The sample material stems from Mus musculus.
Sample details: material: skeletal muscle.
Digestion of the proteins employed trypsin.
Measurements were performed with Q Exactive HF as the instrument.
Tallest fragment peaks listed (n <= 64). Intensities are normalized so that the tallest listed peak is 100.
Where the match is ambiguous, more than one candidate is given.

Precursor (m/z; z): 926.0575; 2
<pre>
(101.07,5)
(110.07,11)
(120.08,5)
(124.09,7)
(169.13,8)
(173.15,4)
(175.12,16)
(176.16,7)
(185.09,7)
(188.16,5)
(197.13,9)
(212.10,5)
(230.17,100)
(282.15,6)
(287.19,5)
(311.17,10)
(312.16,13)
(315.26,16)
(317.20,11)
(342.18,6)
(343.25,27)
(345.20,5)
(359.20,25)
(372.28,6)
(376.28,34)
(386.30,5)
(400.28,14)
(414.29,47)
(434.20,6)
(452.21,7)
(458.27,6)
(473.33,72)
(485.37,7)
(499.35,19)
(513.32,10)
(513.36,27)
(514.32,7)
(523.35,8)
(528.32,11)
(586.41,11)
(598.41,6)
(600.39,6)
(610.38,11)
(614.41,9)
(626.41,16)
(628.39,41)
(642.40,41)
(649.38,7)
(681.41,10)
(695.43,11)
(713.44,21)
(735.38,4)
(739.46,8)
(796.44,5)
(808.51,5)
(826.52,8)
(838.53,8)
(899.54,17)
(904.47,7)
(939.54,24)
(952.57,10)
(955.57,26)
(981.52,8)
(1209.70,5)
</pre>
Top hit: [TMT6plex]-IAVEPVNPSELPK[TMT6plex] 99%
Precursor error: +4.6 ppm | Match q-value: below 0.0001 | Protein: 116 kDa U5 small nuclear ribonucleoprotein component (Eftud2, O08810) | Location: 589-601 | Measured neutral mass: 1850.100 Da | Order not shown by the fragments: P8-E10
Peak assignments: 230.17: whole tag, 473.33: y2, 414.29: b2, 642.40: b4, 376.28: y1, 343.25: b1, 513.36: b3, 899.54: y6, 315.26: a1, 586.41: y3, 311.17: int. PVN, 952.57: b7, 614.41: a4, 739.46: b5, 838.53: b6, 485.37: a3, 386.30: a2, 1209.70: y9